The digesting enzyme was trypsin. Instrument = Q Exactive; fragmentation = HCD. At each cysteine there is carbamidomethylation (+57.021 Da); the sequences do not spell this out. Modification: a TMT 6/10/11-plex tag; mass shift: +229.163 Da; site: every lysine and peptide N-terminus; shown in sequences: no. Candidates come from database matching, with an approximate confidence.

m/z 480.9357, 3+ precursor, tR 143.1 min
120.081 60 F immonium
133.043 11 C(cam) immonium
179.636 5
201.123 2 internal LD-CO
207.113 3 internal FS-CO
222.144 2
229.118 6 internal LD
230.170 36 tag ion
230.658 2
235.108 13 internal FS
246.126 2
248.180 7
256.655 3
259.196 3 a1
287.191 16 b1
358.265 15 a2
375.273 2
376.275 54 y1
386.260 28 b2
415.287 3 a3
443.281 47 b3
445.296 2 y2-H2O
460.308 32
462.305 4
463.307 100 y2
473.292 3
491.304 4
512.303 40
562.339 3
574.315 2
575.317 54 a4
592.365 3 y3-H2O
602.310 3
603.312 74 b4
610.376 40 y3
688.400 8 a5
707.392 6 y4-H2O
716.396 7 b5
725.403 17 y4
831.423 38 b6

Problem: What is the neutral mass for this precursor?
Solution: 1439.785 Da; that is (m/z − 1.00728) times 3.

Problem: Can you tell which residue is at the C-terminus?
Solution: K, lysine.

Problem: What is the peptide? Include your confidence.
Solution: {"GVGCLDFSK": "99%"}

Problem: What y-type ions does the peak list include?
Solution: y1, y2, y3 and y4.

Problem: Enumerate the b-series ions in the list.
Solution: b1, b2, b3, b4, b5 and b6.

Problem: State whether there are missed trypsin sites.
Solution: Zero.